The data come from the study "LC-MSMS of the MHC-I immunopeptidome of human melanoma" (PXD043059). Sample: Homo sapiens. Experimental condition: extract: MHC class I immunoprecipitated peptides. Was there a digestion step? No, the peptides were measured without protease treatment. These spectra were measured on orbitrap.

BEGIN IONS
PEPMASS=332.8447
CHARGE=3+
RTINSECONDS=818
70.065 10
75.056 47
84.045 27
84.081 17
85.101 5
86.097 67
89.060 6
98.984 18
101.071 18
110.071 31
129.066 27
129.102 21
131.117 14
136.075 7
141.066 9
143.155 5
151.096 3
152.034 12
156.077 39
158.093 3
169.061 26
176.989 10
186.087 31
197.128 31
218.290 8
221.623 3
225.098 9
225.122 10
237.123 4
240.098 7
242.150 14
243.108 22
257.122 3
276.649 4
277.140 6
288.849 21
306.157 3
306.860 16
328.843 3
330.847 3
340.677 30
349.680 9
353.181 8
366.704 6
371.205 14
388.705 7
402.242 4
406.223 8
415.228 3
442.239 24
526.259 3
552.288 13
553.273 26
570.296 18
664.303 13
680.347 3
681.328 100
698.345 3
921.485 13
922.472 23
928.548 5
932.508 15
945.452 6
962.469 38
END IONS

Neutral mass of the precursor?
995.512 Da, calculated as (m/z − 1.00728) × 3.

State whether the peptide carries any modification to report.
Nope.

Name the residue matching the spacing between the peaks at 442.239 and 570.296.
The peaks are 128.057 apart, matching glutamine (Q) with residue mass 128.059.

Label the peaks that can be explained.
- 156.077: y(1)
- 243.108: y(2)
- 371.205: y(3)
- 442.239: y(4)
- 221.623: y(4)²⁺
- 570.296: y(5)
- 698.345: y(6)
- 349.680: y(6)²⁺
- 406.223: y(7)²⁺
- 186.087: b(2)
- 225.098: y(2)-H2O
- 552.288: y(5)-H2O
- 553.273: y(5)-NH3
- 276.649: y(5)-H2O²⁺
- 277.140: y(5)-NH3²⁺
- 680.347: y(6)-H2O
- 681.328: y(6)-NH3
- 340.677: y(6)-H2O²⁺
- 921.485: y(8)-H2O
- 922.472: y(8)-NH3
- 169.061: b(2)-NH3
- 158.093: a(2)
- 242.150: internal QI
- 257.122: internal QQ
- 415.228: internal QAKS
- 84.045: Imm-Q-NH3
- 84.081: Imm-K-NH3
- 86.097: Imm-L/I
- 101.071: Imm-Q
- 110.071: Imm-H

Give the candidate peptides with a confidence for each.
GQIQQAKSH (confident)

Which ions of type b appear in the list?
b2.

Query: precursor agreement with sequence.
The error is -2.6 ppm relative to the theoretical m/z of 332.8456.

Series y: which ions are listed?
y1, y2, y3, y4, y5, y6 and y7.